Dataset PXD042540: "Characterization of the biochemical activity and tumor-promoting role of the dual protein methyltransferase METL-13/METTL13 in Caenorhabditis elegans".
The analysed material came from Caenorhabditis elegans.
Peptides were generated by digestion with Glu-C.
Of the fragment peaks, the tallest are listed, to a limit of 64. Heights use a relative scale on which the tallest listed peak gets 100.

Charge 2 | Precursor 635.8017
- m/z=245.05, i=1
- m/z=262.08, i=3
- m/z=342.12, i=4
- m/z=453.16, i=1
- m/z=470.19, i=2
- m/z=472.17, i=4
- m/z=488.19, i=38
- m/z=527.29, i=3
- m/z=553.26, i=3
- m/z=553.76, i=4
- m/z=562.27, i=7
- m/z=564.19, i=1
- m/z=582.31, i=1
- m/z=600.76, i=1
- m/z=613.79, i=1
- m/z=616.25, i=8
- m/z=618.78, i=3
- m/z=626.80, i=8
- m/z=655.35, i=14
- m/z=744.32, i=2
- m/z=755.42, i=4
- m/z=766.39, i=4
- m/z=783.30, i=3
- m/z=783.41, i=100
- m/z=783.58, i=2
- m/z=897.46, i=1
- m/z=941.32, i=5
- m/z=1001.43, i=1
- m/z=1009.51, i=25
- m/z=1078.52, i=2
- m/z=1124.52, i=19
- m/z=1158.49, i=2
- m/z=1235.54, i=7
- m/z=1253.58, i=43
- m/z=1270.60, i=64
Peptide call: LREQQQPENE, 0.99
Elemental formula: C51H83N17O21; Calculated mass: 1269.5949 Da; Error: -4.8 ppm; Intensity explained: 72%; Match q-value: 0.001; Species: Caenorhabditis elegans; Termini: one end was not made by the enzyme; Order not fixed by the main ion series: L1-R2, E3-Q4, P7-E8
Annotation: 783.41 = b6; 1270.60 = p; 488.19 = y4; 1009.51 = b8; 655.35 = b5; 616.25 = y5; 626.80 = p-18^2+; 562.27 = b9^2+; 553.76 = b9-17^2+; 766.39 = b6-17; 553.26 = b9-18^2+; 527.29 = b4; 470.19 = y4-18; 744.32 = y6; 1001.43 = y8